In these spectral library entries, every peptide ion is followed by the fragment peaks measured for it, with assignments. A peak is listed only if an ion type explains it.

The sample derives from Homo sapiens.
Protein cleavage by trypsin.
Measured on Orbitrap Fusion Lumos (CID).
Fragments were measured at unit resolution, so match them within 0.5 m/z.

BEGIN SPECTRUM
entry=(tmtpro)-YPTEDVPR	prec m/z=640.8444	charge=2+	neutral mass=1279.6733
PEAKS
255.1[61] "y2-NH3"
272.1[51] "y2"
371.1[708] "y3"
371.9[60] "y3 isotope"
440.2[90] "a1"
468.2[382] "b1"
469.0[20] "b1 isotope"
486.2[129] "y4"
631.8[95] "p-H2O++"
795.2[138] "b4"
813.3[382] "y7"
814.2[22] "y7 isotope"
910.4[999] "b5"
1009.4[171] "b6"
1106.5[16] "b7"
END SPECTRUM
Match probability: 99%

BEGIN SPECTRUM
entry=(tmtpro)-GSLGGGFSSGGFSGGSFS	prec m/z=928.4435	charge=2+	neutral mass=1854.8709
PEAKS
541.1[262] "y6"
562.3[549] "b3"
676.1[218] "b5"
745.0[221] "y8"
784.2[186] "y9-H2O"
802.3[849] "y9"
880.4[999] "b7"
889.3[520] "y10"
919.3[560] "p-H2O++"
967.3[715] "b8"
976.2[577] "y11"
1054.5[593] "b9"
1111.4[234] "b10"
1168.5[151] "b11"
1294.5[200] "y15"
1315.5[843] "b12"
1402.7[464] "b13"
1459.6[337] "b14"
1603.7[168] "b16"
END SPECTRUM
Match probability: 99%